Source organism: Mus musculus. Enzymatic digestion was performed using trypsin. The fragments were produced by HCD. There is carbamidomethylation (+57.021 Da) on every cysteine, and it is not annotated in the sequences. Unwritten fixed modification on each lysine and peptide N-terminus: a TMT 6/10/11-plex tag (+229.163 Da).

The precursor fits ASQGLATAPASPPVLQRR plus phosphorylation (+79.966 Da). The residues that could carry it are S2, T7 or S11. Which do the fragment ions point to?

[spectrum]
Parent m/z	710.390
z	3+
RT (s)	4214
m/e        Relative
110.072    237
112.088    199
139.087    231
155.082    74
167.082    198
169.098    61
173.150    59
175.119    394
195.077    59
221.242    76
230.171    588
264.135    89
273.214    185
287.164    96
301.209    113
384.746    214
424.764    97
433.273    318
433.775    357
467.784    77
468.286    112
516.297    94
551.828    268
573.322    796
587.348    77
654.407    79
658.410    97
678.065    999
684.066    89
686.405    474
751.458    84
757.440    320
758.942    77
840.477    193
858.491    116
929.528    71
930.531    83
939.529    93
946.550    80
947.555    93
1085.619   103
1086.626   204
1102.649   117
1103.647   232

S11 accounts for b7 at 858.491 and b8 at 929.528, which T7 cannot do. Supporting ion data: b4 at 573.322, b5 at 686.405 and b6 at 757.440. Fit: S11, not S2. The answer is S11, corresponding to ASQGLATAPAS[Phospho]PPVLQRR.

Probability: 99%
Ions assigned: {"imm. R-NH3": 112.09, "internal AP": 169.10, "y1": 175.12, "tag ion": 230.17, "a1": 273.21, "b1": 301.21, "y6(2+)": 384.75, "y7-NH3(2+)": 424.76, "y7(2+)": 433.27, "y8-H3PO4(2+)": 467.78, "b3": 516.30, "y10-H3PO4(2+)": 551.83, "b4": 573.32, "y11-H3PO4(2+)": 587.35, "y5-NH3": 654.41, "a5": 658.41, "b5": 686.41, "y6-NH3": 751.46, "b6": 757.44, "b7-H2O": 840.48, "b7": 858.49, "b8": 929.53, "b8+i": 930.53, "y10-H3PO4": 1102.65}